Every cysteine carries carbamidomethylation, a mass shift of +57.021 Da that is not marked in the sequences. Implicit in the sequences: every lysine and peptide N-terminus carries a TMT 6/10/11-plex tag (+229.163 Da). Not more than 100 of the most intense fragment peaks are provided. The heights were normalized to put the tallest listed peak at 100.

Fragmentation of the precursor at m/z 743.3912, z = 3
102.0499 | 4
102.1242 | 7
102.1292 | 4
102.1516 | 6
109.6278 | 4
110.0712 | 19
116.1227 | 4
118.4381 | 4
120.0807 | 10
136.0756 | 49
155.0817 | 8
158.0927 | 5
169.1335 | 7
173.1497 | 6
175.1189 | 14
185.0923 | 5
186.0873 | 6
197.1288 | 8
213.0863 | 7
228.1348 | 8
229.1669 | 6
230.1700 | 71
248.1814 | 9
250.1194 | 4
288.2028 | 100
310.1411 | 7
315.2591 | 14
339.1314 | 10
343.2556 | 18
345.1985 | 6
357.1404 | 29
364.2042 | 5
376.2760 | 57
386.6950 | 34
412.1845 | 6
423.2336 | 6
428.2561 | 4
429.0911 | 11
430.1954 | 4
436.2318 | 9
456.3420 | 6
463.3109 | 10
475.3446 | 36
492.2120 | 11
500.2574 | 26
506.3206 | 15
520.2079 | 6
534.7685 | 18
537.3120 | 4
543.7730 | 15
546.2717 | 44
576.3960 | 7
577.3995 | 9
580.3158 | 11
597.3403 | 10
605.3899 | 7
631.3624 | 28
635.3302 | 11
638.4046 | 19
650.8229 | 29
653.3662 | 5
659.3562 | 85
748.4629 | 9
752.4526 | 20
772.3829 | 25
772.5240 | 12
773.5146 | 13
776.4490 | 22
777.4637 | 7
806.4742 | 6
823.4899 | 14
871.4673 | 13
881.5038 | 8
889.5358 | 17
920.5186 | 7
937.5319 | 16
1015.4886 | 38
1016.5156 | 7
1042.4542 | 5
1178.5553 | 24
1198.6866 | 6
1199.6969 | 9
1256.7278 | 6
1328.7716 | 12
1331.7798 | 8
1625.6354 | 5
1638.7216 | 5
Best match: DSNIPGSDYINANYVK
Chance of being right: 99%
Next best: none
Molecular formula: C93[13C]8H156N22[15N]2O32; Precursor mass error: -0.4 ppm; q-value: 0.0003; Neutral mass: 2227.152 Da; Stretches of unproven order: S2-N3, P5-D8
Interpreted peaks: 376.28 y1; 475.34 y2; 638.40 y3; 752.45 y4; 823.49 y5; 937.53 y6; 345.20 b1; 546.27 b3; 659.36 b4; 1015.49 b8; 1178.56 b9; 631.36 a4; 357.14 int PGSD; 520.21 int PGSDY; 136.08 immonium Y; 230.17 whole tag

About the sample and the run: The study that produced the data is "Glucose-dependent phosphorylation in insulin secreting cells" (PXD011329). In terms of species, the sample is from Rattus norvegicus. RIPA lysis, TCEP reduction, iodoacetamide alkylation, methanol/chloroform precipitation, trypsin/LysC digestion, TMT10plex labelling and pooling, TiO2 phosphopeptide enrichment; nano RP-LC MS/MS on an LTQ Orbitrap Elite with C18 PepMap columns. Conditions of this sample: strain: INS-1E; material: cell lysate; medium: Krebs-Ringer bicarbonate HEPES buffer; multiplexed conditions: high glucose 16.7 mM and low glucose 2.5 mM at 5, 30 and 60 min. Protease used: trypsin. Spectra were acquired on LTQ Orbitrap Elite.